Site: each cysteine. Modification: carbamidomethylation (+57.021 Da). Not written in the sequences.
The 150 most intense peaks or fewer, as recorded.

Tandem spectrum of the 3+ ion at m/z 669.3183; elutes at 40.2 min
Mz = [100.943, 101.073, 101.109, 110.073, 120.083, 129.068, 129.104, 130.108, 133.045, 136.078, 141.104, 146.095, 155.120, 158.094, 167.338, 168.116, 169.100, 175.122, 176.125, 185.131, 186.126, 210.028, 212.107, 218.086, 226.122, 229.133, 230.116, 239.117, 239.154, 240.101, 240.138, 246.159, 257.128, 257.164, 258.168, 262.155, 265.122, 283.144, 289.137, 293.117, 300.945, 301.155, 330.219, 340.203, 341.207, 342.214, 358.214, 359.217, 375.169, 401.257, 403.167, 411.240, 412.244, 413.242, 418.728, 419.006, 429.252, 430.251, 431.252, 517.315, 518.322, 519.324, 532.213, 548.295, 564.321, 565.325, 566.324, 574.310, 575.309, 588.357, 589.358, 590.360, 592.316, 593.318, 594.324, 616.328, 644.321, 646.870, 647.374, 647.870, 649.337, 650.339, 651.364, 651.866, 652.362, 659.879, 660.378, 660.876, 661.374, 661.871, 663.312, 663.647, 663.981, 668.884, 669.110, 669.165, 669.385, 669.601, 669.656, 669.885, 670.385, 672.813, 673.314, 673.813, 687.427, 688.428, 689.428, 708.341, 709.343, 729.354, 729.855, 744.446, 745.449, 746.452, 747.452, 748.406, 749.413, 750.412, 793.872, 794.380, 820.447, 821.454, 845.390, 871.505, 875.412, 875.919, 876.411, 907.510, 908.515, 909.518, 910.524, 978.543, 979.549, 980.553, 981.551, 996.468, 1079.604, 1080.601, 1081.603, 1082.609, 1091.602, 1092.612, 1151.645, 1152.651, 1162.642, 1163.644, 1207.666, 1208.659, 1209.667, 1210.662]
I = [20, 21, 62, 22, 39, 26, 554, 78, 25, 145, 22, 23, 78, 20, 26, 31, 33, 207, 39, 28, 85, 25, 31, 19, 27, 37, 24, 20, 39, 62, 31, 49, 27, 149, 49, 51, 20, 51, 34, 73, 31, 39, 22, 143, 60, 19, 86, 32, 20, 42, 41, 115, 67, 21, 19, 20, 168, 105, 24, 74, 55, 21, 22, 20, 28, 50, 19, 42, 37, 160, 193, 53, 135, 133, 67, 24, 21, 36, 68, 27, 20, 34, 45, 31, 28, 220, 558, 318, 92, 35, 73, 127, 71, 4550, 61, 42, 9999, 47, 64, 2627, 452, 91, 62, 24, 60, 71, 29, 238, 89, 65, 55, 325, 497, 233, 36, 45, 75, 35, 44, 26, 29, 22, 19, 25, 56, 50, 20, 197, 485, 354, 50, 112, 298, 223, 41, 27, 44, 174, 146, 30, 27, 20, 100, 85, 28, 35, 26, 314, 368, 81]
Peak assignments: 101.073 = a1 | 101.109 = immonium K | 120.083 = immonium F | 133.045 = immonium C(cam) | 136.078 = immonium Y | 158.094 = y1-NH3 | 175.122 = y1 | 176.125 = y1 M+1 | 229.133 = a2 | 239.117 = b2-H2O | 240.101 = b2-NH3 | 257.128 = b2 | 262.155 = y2 | 403.167 = b3-NH3 | 532.213 = b4-NH3 | 663.312 = precursor-H2O(3+) | 663.647 = precursor-NH3(3+) | 663.981 = precursor-NH3(3+) M+1 | 672.813 = y11(2+) | 673.314 = y11(2+) M+1 | 673.813 = y11(2+) M+2 | 708.341 = y6 | 709.343 = y6 M+1 | 729.354 = y12(2+) | 729.855 = y12(2+) M+1 | 793.872 = y13(2+) | 794.380 = y13(2+) M+1 | 845.390 = b7-H2O | 875.412 = y14(2+) | 875.919 = y14(2+) M+1 | 996.468 = y8
Candidate sequences:
1. QQYEISNFCKPGYESR (0.90)
Theoretical neutral mass: 2004.9000 Da
Precursor mass error: +16.5 ppm
Taxon: Brochothrix thermosphacta
Observed mass: 2004.933 Da
Stretches of unproven order: S6-F8, C9-K10, P11-E14
Another precursor seems to contribute: KGATAYGVASALAR/2 at m/z 668.38, with 186.126 = b2 | 246.159 = y2 | 257.164 = b3 | 358.214 = b4 | 429.252 = b5 | 517.315 = y5 | 588.357 = y6 | 592.316 = b6 | 649.337 = b7 | 687.427 = y7 | 744.446 = y8 | 748.406 = b8 | 907.510 = y9 | 1079.604 = y11 | 1207.666 = y13

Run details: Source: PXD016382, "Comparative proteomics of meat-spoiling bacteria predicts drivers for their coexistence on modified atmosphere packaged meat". Proteins were cut into peptides with trypsin. Fragment spectra were generated by HCD and measured on Q Exactive HF-X.